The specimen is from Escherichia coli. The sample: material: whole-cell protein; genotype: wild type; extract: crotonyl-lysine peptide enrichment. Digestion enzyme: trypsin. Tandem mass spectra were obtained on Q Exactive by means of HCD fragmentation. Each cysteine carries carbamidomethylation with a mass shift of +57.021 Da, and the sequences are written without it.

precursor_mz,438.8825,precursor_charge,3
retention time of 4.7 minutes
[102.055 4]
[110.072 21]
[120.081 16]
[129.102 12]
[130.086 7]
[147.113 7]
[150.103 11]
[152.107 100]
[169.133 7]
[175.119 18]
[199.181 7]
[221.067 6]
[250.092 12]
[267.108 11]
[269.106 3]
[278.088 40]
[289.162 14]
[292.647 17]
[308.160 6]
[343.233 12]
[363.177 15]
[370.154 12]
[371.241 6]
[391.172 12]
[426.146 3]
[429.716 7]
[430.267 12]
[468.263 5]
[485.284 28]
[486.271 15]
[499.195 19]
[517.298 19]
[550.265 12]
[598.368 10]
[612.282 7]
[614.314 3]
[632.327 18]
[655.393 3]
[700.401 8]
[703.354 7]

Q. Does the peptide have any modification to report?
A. Yes; crotonylation on K10.

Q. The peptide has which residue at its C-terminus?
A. Lysine (K)

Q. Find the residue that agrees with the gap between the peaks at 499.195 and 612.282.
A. The match is leucine or isoleucine (L/I): gap 113.087, residue mass 113.084.

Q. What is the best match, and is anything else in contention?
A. TMHEIADSSK[Crotonyl]K
Estimated confidence: very strong

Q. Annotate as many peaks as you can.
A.
102.055,imm(E)
110.072,imm(H)
129.102,y1-H2O
130.086,y1-NH3
147.113,y1
343.233,y2
370.154,b3
430.267,y3
499.195,b4
517.298,y4
612.282,b5
614.314,y5-H2O
632.327,y5
703.354,y6

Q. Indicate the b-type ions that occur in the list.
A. b3, b4 and b5.

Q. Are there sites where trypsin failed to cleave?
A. It has none.

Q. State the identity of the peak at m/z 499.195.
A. Assignment for m/z 499.195: b4, i.e. the first 4 residues (TMHE), charge 1+.